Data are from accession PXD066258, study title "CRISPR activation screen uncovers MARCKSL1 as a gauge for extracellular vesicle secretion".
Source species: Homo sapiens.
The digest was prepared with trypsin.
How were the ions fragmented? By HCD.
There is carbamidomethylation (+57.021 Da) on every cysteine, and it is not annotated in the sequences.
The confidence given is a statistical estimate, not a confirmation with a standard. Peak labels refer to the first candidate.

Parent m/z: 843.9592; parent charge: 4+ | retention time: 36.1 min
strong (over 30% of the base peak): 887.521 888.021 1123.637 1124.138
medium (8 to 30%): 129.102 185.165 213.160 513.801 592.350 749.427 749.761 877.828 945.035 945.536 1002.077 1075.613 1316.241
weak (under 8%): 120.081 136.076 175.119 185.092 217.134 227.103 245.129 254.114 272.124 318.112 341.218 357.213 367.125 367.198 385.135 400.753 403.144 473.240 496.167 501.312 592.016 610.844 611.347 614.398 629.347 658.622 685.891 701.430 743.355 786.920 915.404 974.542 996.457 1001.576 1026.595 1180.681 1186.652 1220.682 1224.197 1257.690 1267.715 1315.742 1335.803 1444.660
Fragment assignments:
y1 +R	175.119
y4 +KTP	501.312
y5 +I	614.398
y6 +S	701.430
y7++ +V	400.753
y9 +PE	1026.595
y9++	513.801
y12 +PLV	1335.803
y16++	888.021
y16+++	592.350
y17++ +D	945.536
y18++ +L	1002.077
y19++ +F	1075.613
y20++ +P	1124.138
y20+++	749.761
y21++ +L	1180.681
y22++ +S	1224.197
y23++ +S	1267.715
y24++ +P	1316.241
y24+++	877.828
b2 +LV	213.160
b3 +Q	341.218
b10-NH3	996.457
a2	185.165
internal PS	185.092
internal PF-CO	217.134
internal EP	227.103
internal PF	245.129
internal PSS-H2O	254.114
internal PSS	272.124
internal PFLD	473.240
imm F	120.081
Possible sequences: {"LVQNGTEPSSLPFLDPN[Deamidated]ARPLVPEVSIKTPR": "90%"}
Mods: deamidation on N17
Share of listed intensity explained: 66%
Bond coverage: 18 of 30
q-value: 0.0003
Source protein: Multifunctional protein CAD (CAD, P27708)
Species: Homo sapiens
Neutral mass: 3371.808 Da
Residues the ladder does not order: L1-V2, N4-E7, P16-R19, P20-V22, P23-E24, K28-P30